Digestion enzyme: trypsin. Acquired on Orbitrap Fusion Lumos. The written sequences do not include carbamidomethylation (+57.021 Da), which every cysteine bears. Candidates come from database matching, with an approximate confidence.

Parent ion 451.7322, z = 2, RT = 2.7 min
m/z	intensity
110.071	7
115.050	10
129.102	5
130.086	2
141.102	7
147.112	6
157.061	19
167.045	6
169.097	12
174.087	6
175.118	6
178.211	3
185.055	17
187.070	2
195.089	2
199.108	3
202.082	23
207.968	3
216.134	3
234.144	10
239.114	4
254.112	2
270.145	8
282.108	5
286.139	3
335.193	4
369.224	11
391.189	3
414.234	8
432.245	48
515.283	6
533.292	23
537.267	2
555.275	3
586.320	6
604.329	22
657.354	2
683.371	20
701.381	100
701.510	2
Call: SNPATPTSK (99%)
Explained intensity: 80%
Backbone bonds with an ion: 7 of 8
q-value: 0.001
Stretches of unproven order: S1-N2
Fragment annotation:
  147.11 y1
  234.14 y2
  335.19 y3
  432.25 y4
  533.29 y5
  604.33 y6
  701.38 y7
  202.08 b2
  129.10 y1-H2O
  130.09 y1-NH3
  216.13 y2-H2O
  414.23 y4-H2O
  515.28 y5-H2O
  586.32 y6-H2O
  683.37 y7-H2O
  185.06 b2-NH3
  282.11 b3-NH3
  174.09 a2
  141.10 internal PA-CO
  169.10 internal PA
  199.11 internal TP
  270.15 internal PAT
  286.14 internal PTS
  555.28 internal PATPTS